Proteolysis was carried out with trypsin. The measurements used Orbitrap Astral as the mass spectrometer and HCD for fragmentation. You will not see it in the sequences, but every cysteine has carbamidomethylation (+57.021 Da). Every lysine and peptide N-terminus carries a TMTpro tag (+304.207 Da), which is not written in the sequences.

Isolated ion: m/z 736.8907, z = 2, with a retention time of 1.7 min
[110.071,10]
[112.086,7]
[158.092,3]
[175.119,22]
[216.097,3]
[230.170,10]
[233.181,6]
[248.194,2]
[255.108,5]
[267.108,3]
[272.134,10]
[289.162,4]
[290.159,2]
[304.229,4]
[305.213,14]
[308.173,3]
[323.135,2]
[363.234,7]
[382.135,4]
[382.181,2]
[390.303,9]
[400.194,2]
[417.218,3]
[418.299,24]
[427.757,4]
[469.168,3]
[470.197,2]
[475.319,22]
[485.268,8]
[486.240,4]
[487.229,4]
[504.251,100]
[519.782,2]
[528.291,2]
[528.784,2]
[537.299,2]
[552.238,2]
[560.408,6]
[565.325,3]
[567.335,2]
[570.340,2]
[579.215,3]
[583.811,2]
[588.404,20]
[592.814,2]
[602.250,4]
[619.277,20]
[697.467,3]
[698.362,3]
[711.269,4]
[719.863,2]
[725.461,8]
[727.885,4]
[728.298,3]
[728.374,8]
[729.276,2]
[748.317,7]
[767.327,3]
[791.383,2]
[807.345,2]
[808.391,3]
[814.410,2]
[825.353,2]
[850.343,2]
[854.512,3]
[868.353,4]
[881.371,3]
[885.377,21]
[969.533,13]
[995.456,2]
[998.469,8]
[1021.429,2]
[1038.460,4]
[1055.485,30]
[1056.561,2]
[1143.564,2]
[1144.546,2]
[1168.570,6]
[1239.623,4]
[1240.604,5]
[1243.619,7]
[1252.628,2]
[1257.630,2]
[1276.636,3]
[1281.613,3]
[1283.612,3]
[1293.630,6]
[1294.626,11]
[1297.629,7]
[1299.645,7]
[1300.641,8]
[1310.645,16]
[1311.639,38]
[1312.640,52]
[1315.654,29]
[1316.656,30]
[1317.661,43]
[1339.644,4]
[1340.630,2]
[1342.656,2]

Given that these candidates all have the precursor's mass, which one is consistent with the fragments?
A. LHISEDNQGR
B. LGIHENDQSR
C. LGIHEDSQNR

LGIHEDSQNR, option C. The b and y ion matches total 3 for A, 12 for B and 20 for C.

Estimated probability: 99%
What each peak is: 110.07 -> imm(H), 112.09 -> imm(R-NH3), 158.09 -> y1-NH3+, 175.12 -> y1+, 216.10 -> internal SQ, 267.11 -> internal HE, 272.13 -> y2-NH3+, 289.16 -> y2+, 305.21 -> tag ion, 308.17 -> internal GIH, 382.14 -> internal HED, 390.30 -> a1+, 400.19 -> y3-NH3+, 417.22 -> y3+, 418.30 -> b1+, 427.76 -> b5++, 469.17 -> internal HEDS, 475.32 -> b2+, 485.27 -> b6++, 486.24 -> y4-H2O+, 487.23 -> y4-NH3+, 504.25 -> y4+, 519.78 -> b7-H2O++, 528.78 -> b7++, 560.41 -> a3+, 583.81 -> b8-H2O++, 588.40 -> b3+, 592.81 -> b8++, 602.25 -> y5-NH3+, 619.28 -> y5+, 697.47 -> a4+, 725.46 -> b4+, 727.89 -> p-H2O++, 728.37 -> p-NH3++, 748.32 -> y6+, 854.51 -> b5+, 868.35 -> y7-NH3+, 885.38 -> y7+, 969.53 -> b6+, 998.47 -> y8+, 1038.46 -> y9-NH3+, 1055.49 -> y9+, 1056.56 -> b7+